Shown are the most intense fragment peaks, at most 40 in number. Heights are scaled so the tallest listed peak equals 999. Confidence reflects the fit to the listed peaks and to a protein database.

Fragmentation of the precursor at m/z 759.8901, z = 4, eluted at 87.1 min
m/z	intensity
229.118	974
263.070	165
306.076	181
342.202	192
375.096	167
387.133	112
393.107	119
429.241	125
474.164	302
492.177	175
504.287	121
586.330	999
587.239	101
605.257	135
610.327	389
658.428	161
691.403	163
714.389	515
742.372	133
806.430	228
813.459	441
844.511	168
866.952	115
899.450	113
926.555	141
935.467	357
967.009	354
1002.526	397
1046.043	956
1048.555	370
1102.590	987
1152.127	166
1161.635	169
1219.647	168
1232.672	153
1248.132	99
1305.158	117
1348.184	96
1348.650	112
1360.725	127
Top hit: DLLSDCSVISASLEDKQALLEDTSEKVK, probability 0.99
Elemental formula: C128H218N32O50S | Calculated monoisotopic mass: 3035.5220 Da | Precursor error: +3.0 ppm | Bonds covered: 15 of 27 | From protein: Kinesin-like protein KIF20A (Kif20a, P97329) | Protein positions: 38-65 | Species: Mus musculus
Interpreted peaks: 691.403 = y6, 806.430 = y7, 935.467 = y8, 1048.555 = y9, 1161.635 = y10, 1232.672 = y11, 1360.725 = y12, 866.952 = y15++, 967.009 = y17++, 1002.526 = y18++, 1046.043 = y19++, 1102.590 = y20++, 1152.127 = y21++, 1348.184 = y25++, 229.118 = b2, 342.202 = b3, 306.076 = int SDC, 393.107 = int SDCS

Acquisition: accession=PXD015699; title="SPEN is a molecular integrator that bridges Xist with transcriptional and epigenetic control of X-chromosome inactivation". The material is from Mus musculus. Experimental condition: material: nuclear extract; extract: GFP-trap immunoprecipitate. The peptides result from digestion with trypsin. Instrument: Q Exactive HF-X, HCD.